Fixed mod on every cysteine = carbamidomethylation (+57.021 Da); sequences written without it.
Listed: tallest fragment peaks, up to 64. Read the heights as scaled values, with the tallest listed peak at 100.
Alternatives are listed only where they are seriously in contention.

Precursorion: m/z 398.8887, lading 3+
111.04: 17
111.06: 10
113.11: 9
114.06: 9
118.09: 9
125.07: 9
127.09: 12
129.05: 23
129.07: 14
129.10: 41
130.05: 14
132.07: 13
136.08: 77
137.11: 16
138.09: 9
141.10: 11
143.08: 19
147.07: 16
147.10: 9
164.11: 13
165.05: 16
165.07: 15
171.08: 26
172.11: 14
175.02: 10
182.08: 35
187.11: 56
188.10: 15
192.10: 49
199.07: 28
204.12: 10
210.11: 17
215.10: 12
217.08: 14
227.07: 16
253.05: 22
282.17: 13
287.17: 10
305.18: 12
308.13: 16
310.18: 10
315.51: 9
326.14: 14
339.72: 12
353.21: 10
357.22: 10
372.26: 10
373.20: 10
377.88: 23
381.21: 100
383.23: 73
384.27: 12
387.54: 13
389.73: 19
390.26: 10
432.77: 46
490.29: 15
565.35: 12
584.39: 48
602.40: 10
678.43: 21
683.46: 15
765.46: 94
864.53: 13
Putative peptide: NTDVSIRVKY (almost certain, 99%)
Elemental formula: C52H87N15O17; Theoretical neutral mass: 1193.6404 Da; Mass error: +3.2 ppm; Intensity explained: 34%; Cleavages seen: 7 of 9; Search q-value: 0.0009; Protein match: Alpha-2,8-sialyltransferase 8E (ST8SIA5, O15466); Protein positions: 254-263
Ions assigned: y1 (182.08); y2 (310.18); y4 (565.35); y5 (678.43); y5++ (339.72); y6 (765.46); y6++ (383.23); y7 (864.53); y7++ (432.77); y8++ (490.29); b2-NH3 (199.07); a2 (188.10); int. SIR (357.22); immonium Y (136.08)

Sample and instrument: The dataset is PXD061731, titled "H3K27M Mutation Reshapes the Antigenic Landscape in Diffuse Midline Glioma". Source species: Homo sapiens. Conditions of this sample: strain: BT245; material: cells; genotype: H3K27M mutant (parental); health: diffuse midline glioma, H3K27-altered; treatment: untreated; medium: tumour stem medium; extract: HLA class I immunoprecipitation (W6/32). Measurement was carried out with no protease digestion. Spectra were acquired by HCD fragmentation; the instrument was Orbitrap Exploris 480.